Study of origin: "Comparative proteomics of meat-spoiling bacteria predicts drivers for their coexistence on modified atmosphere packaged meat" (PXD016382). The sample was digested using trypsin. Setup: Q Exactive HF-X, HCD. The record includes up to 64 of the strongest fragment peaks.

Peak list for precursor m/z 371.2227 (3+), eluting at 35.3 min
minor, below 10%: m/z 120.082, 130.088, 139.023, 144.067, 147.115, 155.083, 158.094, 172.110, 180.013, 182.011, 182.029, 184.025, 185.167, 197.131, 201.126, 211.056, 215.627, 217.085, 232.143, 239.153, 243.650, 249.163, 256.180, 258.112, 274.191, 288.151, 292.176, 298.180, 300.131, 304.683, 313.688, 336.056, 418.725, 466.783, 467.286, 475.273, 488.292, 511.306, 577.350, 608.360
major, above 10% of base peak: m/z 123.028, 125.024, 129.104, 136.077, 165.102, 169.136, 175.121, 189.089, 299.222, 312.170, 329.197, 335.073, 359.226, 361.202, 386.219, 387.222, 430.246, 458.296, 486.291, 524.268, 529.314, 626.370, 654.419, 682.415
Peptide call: RMVVPVTPGR - 99%
Mods: none
Source protein: HPr kinase/phosphorylase (hprK, A0AB35FYP4)
Protein's organism: Leuconostoc gelidum
Measured neutral mass: 1110.646 Da
Order not shown by the fragments: R1-M2
Fragment matches: 175.121 -> y1+ | 232.143 -> y2+ | 329.197 -> y3+ | 165.102 -> y3++ | 430.246 -> y4+ | 215.627 -> y4++ | 529.314 -> y5+ | 626.370 -> y6+ | 313.688 -> y6++ | 288.151 -> b2+ | 387.222 -> b3+ | 486.291 -> b4+ | 243.650 -> b4++ | 292.176 -> b5++ | 682.415 -> b6+ | 158.094 -> y1-NH3+ | 312.170 -> y3-NH3+ | 511.306 -> y5-H2O+ | 608.360 -> y6-H2O+ | 304.683 -> y6-H2O++ | 359.226 -> a3+ | 458.296 -> a4+ | 654.419 -> a6+ | 155.083 -> int. PG | 169.136 -> int. VP-CO | 197.131 -> int. VP | 201.126 -> int. VT | 298.180 -> int. PVT